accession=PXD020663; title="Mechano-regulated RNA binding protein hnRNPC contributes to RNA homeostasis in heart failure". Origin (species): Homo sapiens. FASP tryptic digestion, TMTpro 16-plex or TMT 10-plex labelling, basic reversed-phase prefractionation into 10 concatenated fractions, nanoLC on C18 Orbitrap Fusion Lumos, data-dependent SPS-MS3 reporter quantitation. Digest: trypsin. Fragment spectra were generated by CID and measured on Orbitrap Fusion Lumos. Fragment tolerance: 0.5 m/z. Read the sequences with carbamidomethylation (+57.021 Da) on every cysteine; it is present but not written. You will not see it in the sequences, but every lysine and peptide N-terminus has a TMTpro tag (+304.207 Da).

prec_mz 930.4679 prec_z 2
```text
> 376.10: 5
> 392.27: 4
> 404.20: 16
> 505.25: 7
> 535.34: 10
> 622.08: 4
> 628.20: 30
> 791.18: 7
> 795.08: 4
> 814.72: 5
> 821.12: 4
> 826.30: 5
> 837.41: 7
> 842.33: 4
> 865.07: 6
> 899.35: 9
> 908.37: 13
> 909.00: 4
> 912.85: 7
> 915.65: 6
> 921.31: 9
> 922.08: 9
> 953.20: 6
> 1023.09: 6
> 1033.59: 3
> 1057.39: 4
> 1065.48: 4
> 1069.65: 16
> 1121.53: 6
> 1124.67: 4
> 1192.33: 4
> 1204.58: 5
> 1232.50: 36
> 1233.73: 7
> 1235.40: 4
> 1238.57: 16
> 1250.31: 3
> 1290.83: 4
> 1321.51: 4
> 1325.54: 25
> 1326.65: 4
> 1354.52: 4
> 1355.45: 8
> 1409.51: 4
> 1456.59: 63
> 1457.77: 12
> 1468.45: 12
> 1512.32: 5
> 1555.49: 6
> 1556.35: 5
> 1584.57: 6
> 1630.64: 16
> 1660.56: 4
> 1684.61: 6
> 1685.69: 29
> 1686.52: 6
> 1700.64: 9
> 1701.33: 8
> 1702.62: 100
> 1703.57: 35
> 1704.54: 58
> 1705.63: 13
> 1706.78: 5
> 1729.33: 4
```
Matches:
1) VMSGGTTMYPGIADR (0.99)
Modifications: only the fixed ones | Calculated mass: 1858.9242 Da | Intensity explained: 38% | Cleavages seen: 7 of 14 | Source protein: Actin, alpha skeletal muscle (ACTA1, P68133) | Organism: Homo sapiens | Peptide ends: one end was not made by the enzyme | Order not shown by the fragments: G4-T6, T7-M8, P10-D14
Explained peaks: 376.10: a1, 404.20: b1, 535.34: b2, 628.20: y6, 837.41: b6, 921.31: p-H2O^2, 1069.65: b8, 1204.58: a9, 1232.50: b9, 1238.57: y12, 1325.54: y13, 1326.65: y13 13C, 1456.59: y14, 1457.77: y14 13C, 1685.69: b14, 1686.52: b14 13C